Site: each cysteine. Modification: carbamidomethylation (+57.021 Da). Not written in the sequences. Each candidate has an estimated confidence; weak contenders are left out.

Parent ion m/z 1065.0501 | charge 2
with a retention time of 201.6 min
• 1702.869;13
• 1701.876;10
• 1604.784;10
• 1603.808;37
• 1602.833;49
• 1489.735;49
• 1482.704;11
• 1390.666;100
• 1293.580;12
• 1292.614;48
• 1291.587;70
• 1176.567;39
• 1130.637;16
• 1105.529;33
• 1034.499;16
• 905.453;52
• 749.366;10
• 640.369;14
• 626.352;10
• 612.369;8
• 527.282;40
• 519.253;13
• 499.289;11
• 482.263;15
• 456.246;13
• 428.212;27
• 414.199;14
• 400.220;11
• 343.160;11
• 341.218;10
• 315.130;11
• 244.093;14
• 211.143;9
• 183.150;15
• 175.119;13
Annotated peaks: {"y1+ +R": 175.12, "y4+ +NTE": 519.25, "y6+ +MV": 749.37, "y8+ +GV": 905.45, "y9+ +E": 1034.50, "y10+ +A": 1105.53, "y11+ +A": 1176.57, "y12+ +D": 1291.59, "y13+ +V": 1390.67, "y14+ +V": 1489.74, "y15+ +L": 1602.83, "y16+ +V": 1701.88, "b5+": 428.21, "b6+ +V": 527.28, "b7+ +L": 640.37, "a5+": 400.22, "a6+": 499.29, "a7+": 612.37, "internal ADG": 244.09, "internal ADGA": 315.13, "internal GAVL": 341.22, "internal DGAV": 343.16, "y16+ iso1": 1702.87}
Shortlist: {"IADGAVLVVDAAEGVMVNTER": "firm, 99%"}
PTMs: none | Chemical formula: C90H153N25O32S | Calculated mass: 2128.0834 Da | Explained intensity: 75% | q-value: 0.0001 | Observed mass: 2128.086 Da | Order not fixed by the main ion series: I1-A5, G14-V15, M16-V17, N18-E20

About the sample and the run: The digest was prepared with trypsin. MS instrument: Q Exactive.